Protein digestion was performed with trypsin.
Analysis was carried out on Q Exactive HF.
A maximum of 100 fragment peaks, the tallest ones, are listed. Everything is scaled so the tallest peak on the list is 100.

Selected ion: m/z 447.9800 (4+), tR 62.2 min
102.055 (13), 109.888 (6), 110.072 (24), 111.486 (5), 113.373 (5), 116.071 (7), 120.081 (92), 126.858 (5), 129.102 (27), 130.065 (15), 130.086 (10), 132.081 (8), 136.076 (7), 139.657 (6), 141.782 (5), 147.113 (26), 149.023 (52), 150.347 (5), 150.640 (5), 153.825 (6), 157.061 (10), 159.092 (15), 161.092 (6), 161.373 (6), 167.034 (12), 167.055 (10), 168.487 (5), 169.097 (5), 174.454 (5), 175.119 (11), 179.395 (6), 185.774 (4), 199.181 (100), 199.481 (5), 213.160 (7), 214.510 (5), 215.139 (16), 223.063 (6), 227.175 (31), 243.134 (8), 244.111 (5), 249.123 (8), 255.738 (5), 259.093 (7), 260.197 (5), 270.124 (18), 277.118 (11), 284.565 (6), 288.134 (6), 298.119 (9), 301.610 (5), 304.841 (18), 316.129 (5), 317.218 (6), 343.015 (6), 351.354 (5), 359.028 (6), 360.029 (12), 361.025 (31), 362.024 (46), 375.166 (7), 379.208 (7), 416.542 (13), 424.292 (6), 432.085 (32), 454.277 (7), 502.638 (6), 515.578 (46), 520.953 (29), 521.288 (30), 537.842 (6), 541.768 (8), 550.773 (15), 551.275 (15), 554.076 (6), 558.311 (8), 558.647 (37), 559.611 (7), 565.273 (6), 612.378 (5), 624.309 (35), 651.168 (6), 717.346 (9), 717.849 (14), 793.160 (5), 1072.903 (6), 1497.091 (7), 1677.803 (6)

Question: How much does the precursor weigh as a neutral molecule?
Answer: By the relation M = (m/z − 1.00728) × 4, M is 1787.891 Da.

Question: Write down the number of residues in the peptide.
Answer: Length: 14 residues.

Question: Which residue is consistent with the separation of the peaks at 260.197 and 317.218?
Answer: Measured gap 57.021 versus residue mass 57.021: a match to glycine (G).

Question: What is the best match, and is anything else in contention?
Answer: LIEWFEEMKEHGIK (99%)

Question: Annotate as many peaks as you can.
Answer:
199.181: a2
120.081: F immonium
624.309: y10(2+)
227.175: b2
129.102: y1-18
147.113: y1
110.072: H immonium
551.275: y9(2+) M+1
159.092: W immonium
550.773: y9(2+)
717.849: y11(2+) M+1
416.542: y10(3+)
102.055: E immonium
130.086: y1-17
717.346: y11(2+)
541.768: y9-18(2+)
454.277: y4
317.218: y3
260.197: y2